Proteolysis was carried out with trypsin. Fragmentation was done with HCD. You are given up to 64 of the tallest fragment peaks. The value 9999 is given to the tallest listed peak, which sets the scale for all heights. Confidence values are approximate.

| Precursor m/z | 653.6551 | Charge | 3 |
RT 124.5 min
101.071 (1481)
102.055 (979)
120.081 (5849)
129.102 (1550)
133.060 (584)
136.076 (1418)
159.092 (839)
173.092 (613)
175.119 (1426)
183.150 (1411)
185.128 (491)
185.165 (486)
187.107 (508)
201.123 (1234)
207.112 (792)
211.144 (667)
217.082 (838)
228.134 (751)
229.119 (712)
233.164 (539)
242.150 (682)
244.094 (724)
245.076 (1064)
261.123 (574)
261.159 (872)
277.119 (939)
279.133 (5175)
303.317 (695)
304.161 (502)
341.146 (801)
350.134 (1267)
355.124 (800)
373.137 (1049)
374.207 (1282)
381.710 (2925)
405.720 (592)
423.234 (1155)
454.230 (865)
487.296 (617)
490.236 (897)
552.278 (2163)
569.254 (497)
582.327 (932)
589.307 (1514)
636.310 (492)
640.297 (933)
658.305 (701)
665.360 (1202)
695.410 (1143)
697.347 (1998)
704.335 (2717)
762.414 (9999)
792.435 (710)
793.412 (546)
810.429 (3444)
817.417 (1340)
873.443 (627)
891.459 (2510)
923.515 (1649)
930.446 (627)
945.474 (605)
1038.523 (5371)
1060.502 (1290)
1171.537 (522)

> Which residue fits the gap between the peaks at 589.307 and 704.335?
A residue mass of 115.027, that of aspartate (D), matches the observed gap of 115.028.

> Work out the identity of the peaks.
- 175.119: y(1)
- 304.161: y(2)
- 490.236: y(3)
- 589.307: y(4)
- 704.335: y(5)
- 817.417: y(6)
- 945.474: y(7)
- 1060.502: y(8)
- 245.076: b(2)
- 373.137: b(3)
- 658.305: b(6)
- 1171.537: y(9)-NH3
- 355.124: b(3)-H2O
- 569.254: b(5)-H2O
- 640.297: b(6)-H2O
- 217.082: a(2)
- 101.071: Imm-Q
- 102.055: Imm-E
- 159.092: Imm-W

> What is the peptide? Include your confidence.
DEQLTALQDQLDVWER [99%]

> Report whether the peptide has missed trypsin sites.
The peptide contains none.